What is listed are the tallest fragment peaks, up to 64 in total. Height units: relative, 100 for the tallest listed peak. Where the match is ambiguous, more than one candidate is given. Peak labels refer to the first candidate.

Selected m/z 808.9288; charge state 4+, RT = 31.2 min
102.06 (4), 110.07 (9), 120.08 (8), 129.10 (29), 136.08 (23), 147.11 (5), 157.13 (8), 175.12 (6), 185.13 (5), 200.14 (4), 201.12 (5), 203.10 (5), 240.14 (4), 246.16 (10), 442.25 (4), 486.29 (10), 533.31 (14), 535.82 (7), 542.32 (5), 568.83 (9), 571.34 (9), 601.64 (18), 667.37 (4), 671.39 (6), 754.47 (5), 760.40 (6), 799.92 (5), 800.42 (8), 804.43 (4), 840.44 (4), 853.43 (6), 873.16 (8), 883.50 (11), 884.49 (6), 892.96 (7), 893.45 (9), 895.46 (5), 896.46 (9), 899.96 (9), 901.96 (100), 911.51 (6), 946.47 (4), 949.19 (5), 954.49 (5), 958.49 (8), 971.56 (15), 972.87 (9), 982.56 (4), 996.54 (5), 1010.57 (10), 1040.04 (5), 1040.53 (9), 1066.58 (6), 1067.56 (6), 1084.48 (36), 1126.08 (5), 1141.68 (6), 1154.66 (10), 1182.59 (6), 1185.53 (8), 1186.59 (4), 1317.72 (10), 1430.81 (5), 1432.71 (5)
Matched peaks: 175.12 y1 +R, 760.40 y13^2, 853.43 y15^2 +GE, 901.96 y16^2 +P, 601.64 y16^3, 958.49 y17^2 +I, 1040.04 y18^2 +Y, 1126.08 y20^2 +TA, 1432.71 y26^2, 754.47 b7, 883.50 b8 +E, 442.25 b8^2, 982.56 b9 +V, 542.32 b10^2 +T, 1154.66 b11 +A, 1317.72 b12 +Y, 1430.81 b13 +I, 954.49 b18^2, 892.96 y16-H2O^2, 893.45 y16-NH3^2, 120.08 b2-NH3^2, 1066.58 b10-NH3, 533.31 b10-H2O^2, 568.83 b11-H2O^2, 804.43 precursor-H2O^4, 201.12 internal VT, 102.06 immonium E, 110.07 immonium H, 136.08 immonium Y, 1040.53 y18^2 iso1
Possible sequences:
1) VRLTNGLEVTAYIPGEGHNLQEHSVVMIR, probable
Calculated monoisotopic mass: 3231.6823 Da
Error: +1.2 ppm
Intensity explained: 54%
Protein: Small ribosomal subunit protein uS12 (rpsL, Q72CI5)
Location: 55-83
Organism: Nitratidesulfovibrio vulgaris
Neutral mass: 3231.686 Da
Residues the ladder does not order: V1-L3, T4-L7, G15-E16, G17-H18, N19-I28

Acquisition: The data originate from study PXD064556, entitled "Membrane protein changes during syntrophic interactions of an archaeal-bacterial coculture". The study's record names Nitratidesulfovibrio vulgaris str. Hildenborough and Methanococcus maripaludis S2. Recorded for this sample: material: whole cells; medium: CCMA medium, anaerobic, 37 °C; time: stationary phase. Digestion was done with trypsin. Data were collected with HCD fragmentation on Orbitrap Exploris 480.